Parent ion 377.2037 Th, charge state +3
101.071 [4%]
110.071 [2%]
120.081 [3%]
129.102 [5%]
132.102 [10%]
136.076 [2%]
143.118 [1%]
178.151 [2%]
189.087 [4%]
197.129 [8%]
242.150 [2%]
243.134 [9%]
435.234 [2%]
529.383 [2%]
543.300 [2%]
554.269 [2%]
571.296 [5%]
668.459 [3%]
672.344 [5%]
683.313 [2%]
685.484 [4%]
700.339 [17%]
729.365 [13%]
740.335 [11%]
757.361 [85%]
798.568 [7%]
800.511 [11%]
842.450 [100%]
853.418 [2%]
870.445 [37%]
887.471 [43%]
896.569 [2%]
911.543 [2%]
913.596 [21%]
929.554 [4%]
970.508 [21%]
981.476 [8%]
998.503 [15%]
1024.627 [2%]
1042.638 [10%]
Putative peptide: RREEEGIQL
Probability correct: 0.60
Competing matches: RREEEGLQL [0.35]
Mass alone cannot separate the I and L versions.
Peak identities (best match):
101.071 [4%] imm Q
110.071 [2%] none
120.081 [3%] none
129.102 [5%] none
132.102 [10%] y1
136.076 [2%] none
143.118 [1%] none
178.151 [2%] none
189.087 [4%] none
197.129 [8%] none
242.150 [2%] y2-H2O
243.134 [9%] y2-NH3
435.234 [2%] none
529.383 [2%] none
543.300 [2%] a4
554.269 [2%] b4-NH3
571.296 [5%] b4
668.459 [3%] none
672.344 [5%] a5
683.313 [2%] b5-NH3
685.484 [4%] none
700.339 [17%] b5
729.365 [13%] a6
740.335 [11%] b6-NH3
757.361 [85%] b6
798.568 [7%] none
800.511 [11%] none
842.450 [100%] a7
853.418 [2%] b7-NH3
870.445 [37%] b7
887.471 [43%] none
896.569 [2%] none
911.543 [2%] none
913.596 [21%] none
929.554 [4%] none
970.508 [21%] a8
981.476 [8%] b8-NH3
998.503 [15%] b8
1024.627 [2%] none
1042.638 [10%] none

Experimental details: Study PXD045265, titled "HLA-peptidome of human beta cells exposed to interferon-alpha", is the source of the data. This one is from Homo sapiens. Immunopeptidomics of the human ECN90 beta-cell line, resting or exposed to interferon-alpha, to see how the cytokine changes the HLA class I peptide repertoire. Only interferon-alpha-treated runs are present in this subset, with biological replicates split into odd and even HPLC fractions. Experimental condition: strain: ECN90 beta-cell line; material: pancreatic beta cells; treatment: interferon-alpha; fraction: odd HPLC fractions pool. No protease digestion was performed before the peptides were measured. Mass spectrometer: Q Exactive HF.